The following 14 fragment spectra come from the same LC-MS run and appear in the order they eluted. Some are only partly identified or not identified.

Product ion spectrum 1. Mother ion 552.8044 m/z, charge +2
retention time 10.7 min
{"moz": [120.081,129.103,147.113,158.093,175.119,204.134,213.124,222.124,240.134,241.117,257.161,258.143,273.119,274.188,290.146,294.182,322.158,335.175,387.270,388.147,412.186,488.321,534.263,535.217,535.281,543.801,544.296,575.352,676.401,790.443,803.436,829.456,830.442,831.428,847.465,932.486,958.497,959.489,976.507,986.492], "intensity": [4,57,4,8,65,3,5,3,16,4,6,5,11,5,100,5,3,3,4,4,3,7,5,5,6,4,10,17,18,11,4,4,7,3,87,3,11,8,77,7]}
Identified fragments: {"y1": 175.119, "y2": 274.188, "y3": 387.270, "y4": 488.321, "y5": 575.352, "y6": 676.401, "y7": 790.443, "y8": 847.465, "y9": 976.507, "b2": 258.143, "b8": 831.428, "y1-17": 158.093, "y2-17": 257.161, "y8-18": 829.456, "y8-17": 830.442, "y9-18": 958.497, "y9-17": 959.489, "b2-18": 240.134, "b2-17": 241.117, "b4-17": 412.186, "parent-18^2+": 543.801, "parent-17^2+": 544.296, "int. GNT": 273.119}
Plausible peptides:
1) KEGNTSTIVR - confident
Monoisotopic mass: 1103.5935 Da; Mass error: +0.7 ppm; Matched intensity: 64%; Observed mass: 1103.594 Da; Stretches of unproven order: none

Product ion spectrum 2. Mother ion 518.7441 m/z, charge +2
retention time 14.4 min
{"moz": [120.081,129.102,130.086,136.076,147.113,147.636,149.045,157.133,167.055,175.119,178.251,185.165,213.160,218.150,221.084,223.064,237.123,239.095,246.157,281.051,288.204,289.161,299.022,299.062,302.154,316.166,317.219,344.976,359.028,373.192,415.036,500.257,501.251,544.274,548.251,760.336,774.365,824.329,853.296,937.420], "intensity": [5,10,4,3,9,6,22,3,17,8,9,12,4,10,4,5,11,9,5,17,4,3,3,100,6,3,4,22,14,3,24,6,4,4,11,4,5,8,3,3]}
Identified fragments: {"y1": 147.113, "y5": 548.251, "y7": 824.329, "y8": 937.420, "b2": 213.160, "y1-18": 129.102, "y1-17": 130.086, "a2": 185.165}
Plausible peptides:
1) VIEM(ox)PC(cam)SGK - fairly confident
Monoisotopic mass: 1035.4729 Da; Mass error: +0.7 ppm; Matched intensity: 15%; Observed mass: 1035.474 Da; Stretches of unproven order: E3-M4, P5-G8

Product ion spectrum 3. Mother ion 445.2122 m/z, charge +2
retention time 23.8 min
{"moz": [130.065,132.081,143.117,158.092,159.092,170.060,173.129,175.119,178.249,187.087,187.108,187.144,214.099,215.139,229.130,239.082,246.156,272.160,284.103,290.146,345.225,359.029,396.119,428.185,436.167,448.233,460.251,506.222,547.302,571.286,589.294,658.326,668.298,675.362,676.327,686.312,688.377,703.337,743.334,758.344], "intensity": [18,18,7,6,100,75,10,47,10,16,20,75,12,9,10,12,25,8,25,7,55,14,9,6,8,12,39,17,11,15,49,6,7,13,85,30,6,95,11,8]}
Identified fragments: {"y1": 175.119, "y2": 246.156, "y3": 345.225, "y4": 460.251, "y5": 589.294, "y6": 703.337, "y1-17": 158.092, "y2-17": 229.130, "y5-18": 571.286, "y6-17": 686.312, "b2-17": 284.103, "imm W": 159.092}
Plausible peptides:
1) WNEDVAR - confident
Monoisotopic mass: 888.4090 Da; Mass error: +1.0 ppm; Matched intensity: 49%; Observed mass: 888.410 Da; Stretches of unproven order: none

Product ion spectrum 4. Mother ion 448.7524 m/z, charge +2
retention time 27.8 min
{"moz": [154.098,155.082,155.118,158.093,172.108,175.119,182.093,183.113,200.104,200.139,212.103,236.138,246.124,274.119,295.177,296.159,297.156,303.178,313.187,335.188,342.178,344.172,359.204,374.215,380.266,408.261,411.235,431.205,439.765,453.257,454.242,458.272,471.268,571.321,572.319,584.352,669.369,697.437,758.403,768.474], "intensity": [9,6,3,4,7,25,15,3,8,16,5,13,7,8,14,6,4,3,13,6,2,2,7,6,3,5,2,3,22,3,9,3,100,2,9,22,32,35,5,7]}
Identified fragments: {"y1": 175.119, "y3": 359.204, "y4": 458.272, "y5": 572.319, "y6": 669.369, "y6^2+": 335.188, "y1-17": 158.093, "y3-17": 342.178, "a2": 200.139}
Plausible peptides:
1) NLPNVPSR - confident
Monoisotopic mass: 895.4876 Da; Mass error: +3.0 ppm; Matched intensity: 23%; Observed mass: 895.490 Da; Stretches of unproven order: N1-L2, P6-S7
Probable second peptide in the scan: QALLPAGAR [z=2] - b2 200.104, y3 303.178, b3 313.187, y4 374.215, y5 471.268, y6 584.352, y7 697.437, y8 768.474

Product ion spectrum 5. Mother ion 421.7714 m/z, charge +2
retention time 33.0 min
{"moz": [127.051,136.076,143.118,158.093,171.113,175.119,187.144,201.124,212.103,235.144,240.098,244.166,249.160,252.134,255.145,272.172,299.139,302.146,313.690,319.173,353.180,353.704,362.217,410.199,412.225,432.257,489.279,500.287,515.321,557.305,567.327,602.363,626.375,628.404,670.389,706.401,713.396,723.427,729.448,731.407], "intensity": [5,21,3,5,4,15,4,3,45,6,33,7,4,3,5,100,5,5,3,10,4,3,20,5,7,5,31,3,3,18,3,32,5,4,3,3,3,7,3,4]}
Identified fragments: {"y2": 244.166, "y5": 515.321, "y6": 628.404, "y7": 729.448, "y5-18^2+": 249.160, "a2": 187.144}
Plausible peptides:
1) LTITVAPK - fairly confident
Monoisotopic mass: 841.5273 Da; Mass error: +1.1 ppm; Matched intensity: 6%; Observed mass: 841.528 Da; Stretches of unproven order: T4-A6, P7-K8

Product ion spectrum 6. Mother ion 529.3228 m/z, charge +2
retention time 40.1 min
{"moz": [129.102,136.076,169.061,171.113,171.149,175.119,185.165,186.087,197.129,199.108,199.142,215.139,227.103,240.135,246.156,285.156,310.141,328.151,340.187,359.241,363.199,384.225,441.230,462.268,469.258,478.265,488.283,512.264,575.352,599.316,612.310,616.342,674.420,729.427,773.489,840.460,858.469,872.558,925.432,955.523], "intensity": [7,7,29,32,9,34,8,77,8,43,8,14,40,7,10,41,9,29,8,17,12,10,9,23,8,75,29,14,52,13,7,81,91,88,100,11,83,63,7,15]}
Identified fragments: {"y1": 175.119, "y3": 363.199, "y4": 462.268, "y5": 575.352, "y6": 674.420, "y7": 773.489, "y8": 872.558, "b2": 186.087, "b3": 285.156, "b4": 384.225, "b2-17": 169.061}
Plausible peptides:
1) GQVVVLVTSR - confident
Monoisotopic mass: 1056.6291 Da; Mass error: +1.8 ppm; Matched intensity: 43%; Observed mass: 1056.631 Da; Stretches of unproven order: G1-Q2, T8-S9
Probable second peptide in the scan: TPEIQELAR [z=2] - b2 199.108, y2 246.156, b3 328.151, y3 359.241, y4 488.283, y5 616.342, y6 729.427, y7 858.469, y8 955.523

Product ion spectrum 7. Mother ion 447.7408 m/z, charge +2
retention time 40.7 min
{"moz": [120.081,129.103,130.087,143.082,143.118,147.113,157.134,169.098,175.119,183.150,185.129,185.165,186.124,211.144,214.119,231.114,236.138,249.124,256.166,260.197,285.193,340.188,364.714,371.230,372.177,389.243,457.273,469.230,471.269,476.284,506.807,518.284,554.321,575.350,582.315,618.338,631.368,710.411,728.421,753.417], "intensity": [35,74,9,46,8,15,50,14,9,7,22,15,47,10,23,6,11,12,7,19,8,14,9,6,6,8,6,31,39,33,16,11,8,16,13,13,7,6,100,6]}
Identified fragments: {"y1": 175.119, "y3": 389.243, "y4": 476.284, "y5": 575.350, "imm F": 120.081}
Plausible peptides:
1) GDFVSITR - leaning
2) DFIEEIK selected as M+1 - doubtful
More than one peptide fits the precursor and some of the fragments.
Observed mass: 893.467 Da

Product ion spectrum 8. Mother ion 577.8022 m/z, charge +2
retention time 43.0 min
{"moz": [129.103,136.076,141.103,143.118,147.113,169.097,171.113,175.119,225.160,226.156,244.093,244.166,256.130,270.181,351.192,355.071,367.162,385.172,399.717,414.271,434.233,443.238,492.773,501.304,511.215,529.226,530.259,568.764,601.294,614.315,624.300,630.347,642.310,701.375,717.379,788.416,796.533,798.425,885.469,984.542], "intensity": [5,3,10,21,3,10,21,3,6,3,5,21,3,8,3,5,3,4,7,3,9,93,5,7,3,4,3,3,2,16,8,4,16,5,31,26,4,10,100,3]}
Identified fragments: {"y1": 175.119, "y6": 701.375, "y6^2+": 351.192, "y7": 798.425, "y7^2+": 399.717, "b2": 244.093}
Plausible peptides:
1) ENLPPGFQPR - fairly confident
Monoisotopic mass: 1153.5880 Da; Mass error: +1.6 ppm; Matched intensity: 6%; Observed mass: 1153.590 Da; Stretches of unproven order: E1-N2, P5-P9
Probable second peptide in the scan: GLVPASESGLPK [z=2] - y1 147.113, b2 171.113, y2 244.166, b3 270.181, y4 414.271, y5 501.304, y6 630.347, y7 717.379, y8 788.416, y9 885.469, y10 984.542

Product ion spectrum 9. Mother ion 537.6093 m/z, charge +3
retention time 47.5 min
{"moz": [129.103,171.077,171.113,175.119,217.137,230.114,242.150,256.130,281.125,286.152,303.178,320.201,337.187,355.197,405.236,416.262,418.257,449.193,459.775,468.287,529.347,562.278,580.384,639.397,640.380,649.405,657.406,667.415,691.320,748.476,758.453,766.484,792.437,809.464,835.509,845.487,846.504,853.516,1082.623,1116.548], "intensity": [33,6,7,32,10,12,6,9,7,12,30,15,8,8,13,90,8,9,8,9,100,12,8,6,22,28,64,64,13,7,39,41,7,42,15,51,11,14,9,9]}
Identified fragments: {"y1": 175.119, "y3": 449.193, "y4": 562.278, "y5": 691.320, "y9": 1116.548, "a2": 217.137}
Plausible peptides:
1) MIIHPSQIEIC(cam)NR - fairly confident
Monoisotopic mass: 1609.8069 Da; Mass error: -0.5 ppm; Matched intensity: 9%; Observed mass: 1609.806 Da; Stretches of unproven order: M1-H4, P5-I8, C11-N12
Probable second peptide in the scan: LGLKPASVSTQIIQR [z=3] - b2 171.113, y2 303.178, y3 416.262, y4 529.347, b6 580.384, y5 657.406, b7 667.415, y6 758.453, b8 766.484, y7 845.487, b9 853.516, b11 1082.623

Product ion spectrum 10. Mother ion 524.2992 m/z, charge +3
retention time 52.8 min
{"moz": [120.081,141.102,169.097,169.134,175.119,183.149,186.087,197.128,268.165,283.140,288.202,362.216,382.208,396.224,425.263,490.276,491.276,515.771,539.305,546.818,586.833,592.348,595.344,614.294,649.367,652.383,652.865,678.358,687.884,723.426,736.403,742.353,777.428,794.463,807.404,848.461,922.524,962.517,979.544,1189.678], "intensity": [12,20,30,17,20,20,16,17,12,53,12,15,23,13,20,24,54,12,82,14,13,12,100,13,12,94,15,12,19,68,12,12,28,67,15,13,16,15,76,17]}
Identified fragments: {"y1": 175.119, "y2": 288.202, "y3": 425.263, "y4": 539.305, "y5": 652.383, "y6": 723.426, "y6^2+": 362.216, "y7": 794.463, "y8": 922.524, "y9": 979.544, "y9^2+": 490.276, "y10^2+": 546.818, "y11": 1189.678, "y11^2+": 595.344, "y13^2+": 687.884, "y14^2+": 736.403, "y14^3+": 491.276, "b2": 197.128, "b3": 268.165, "b4": 382.208, "b6": 592.348, "b7": 649.367, "b8": 777.428, "b9": 848.461, "y9-17": 962.517, "y11-17^2+": 586.833, "a2": 169.134, "int. PA-28": 141.102, "int. PA": 169.097, "int. AN": 186.087, "int. PAN": 283.140, "int. ANPL": 396.224}
Plausible peptides:
1) VPANPLGQAAINHLR - confident
Monoisotopic mass: 1569.8740 Da; Mass error: +1.2 ppm; Matched intensity: 90%; Observed mass: 1569.876 Da; Stretches of unproven order: none

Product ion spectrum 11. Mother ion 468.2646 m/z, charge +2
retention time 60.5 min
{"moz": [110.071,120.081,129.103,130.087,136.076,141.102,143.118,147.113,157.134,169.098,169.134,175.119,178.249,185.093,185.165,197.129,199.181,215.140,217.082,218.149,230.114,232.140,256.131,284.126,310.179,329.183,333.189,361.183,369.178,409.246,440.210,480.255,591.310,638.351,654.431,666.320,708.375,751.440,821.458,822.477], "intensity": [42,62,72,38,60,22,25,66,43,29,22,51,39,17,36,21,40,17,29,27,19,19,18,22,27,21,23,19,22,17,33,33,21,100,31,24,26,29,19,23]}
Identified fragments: {"y1": 147.113, "y2": 310.179, "y3": 409.246, "y5": 638.351, "y6": 751.440, "y7": 822.477, "b2": 185.093, "y1-18": 129.103, "y1-17": 130.087, "int. TQV": 329.183, "imm Y": 136.076}
Plausible peptides:
1) (ac)-AAITQVYK - confident
Monoisotopic mass: 934.5124 Da; Mass error: +2.4 ppm; Matched intensity: 36%; Observed mass: 934.515 Da; Stretches of unproven order: T4-Q5

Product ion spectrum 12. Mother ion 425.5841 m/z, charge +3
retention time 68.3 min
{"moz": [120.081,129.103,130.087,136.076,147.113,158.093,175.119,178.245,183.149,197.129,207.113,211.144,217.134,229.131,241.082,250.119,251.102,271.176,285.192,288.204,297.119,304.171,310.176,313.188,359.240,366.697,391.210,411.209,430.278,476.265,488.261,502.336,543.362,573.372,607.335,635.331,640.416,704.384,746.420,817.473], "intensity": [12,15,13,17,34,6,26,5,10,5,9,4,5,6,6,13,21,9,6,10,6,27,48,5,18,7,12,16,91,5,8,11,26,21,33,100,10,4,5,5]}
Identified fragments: {"y1": 175.119, "y2": 288.204, "y3": 359.240, "y4": 430.278, "y5": 543.362, "y6": 640.416, "b3": 391.210, "b4": 488.261, "b5": 635.331, "b6^2+": 366.697, "y1-17": 158.093, "y2-17": 271.176, "a2": 207.113, "a5": 607.335, "int. PI-28": 183.149, "int. PI": 211.144, "imm F": 120.081}
Plausible peptides:
1) SFRPFPIAALR - confident
Monoisotopic mass: 1273.7295 Da; Mass error: +0.7 ppm; Matched intensity: 57%; Observed mass: 1273.730 Da; Stretches of unproven order: S1-R3

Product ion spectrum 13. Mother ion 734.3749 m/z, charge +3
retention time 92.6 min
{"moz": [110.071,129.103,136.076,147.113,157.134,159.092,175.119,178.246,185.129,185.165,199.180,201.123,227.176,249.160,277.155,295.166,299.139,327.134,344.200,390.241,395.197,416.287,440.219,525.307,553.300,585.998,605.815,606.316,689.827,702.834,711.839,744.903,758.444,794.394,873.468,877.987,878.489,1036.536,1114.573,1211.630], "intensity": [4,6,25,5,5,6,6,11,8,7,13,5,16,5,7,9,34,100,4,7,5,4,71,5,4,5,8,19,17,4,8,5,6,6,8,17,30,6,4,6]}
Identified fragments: {"y1": 147.113, "y4": 416.287, "y8": 758.444, "y9": 873.468, "y10": 1036.536, "y15^2+": 794.394, "y1-18": 129.103, "a2": 185.165, "imm Y": 136.076, "imm W": 159.092}
Plausible peptides:
1) IVDAGGTPGPNWYDGAVDGLVK - fairly confident
Monoisotopic mass: 2200.0800 Da; Mass error: +10.4 ppm; Matched intensity: 15%; Observed mass: 2200.103 Da; Stretches of unproven order: I1-T7, P8-W12, G15-D18, G19-V21

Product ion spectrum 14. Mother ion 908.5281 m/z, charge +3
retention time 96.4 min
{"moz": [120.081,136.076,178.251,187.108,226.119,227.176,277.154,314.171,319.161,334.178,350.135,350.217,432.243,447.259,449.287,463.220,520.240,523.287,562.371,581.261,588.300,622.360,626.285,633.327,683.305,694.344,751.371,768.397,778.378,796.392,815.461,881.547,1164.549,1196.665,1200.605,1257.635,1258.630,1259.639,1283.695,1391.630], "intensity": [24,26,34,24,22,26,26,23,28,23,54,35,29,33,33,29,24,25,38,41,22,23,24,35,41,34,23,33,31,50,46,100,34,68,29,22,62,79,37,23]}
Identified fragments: {"y9": 881.547, "b3": 350.217, "b4": 449.287, "b5": 562.371, "imm F": 120.081}
Plausible peptides:
1) VHLVIPQPSVFLQQQQPPSAAVVLK - tentative
Observed mass: 2722.562 Da
Probable second peptide in the scan: DVDGFSPANVGNLVIGDK [z=2] - y3 319.161, y4 432.243, y8 815.461, y12 1196.665, y13 1283.695

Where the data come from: The sample was obtained from Moorella thermoacetica ATCC 39073. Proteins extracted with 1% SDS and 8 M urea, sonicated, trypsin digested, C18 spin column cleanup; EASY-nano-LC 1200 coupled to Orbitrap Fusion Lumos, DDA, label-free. Conditions of this sample: strain: ATCC 39073. The proteins underwent trypsin digestion. MS2 spectra: HCD, acquired on Orbitrap Fusion Lumos.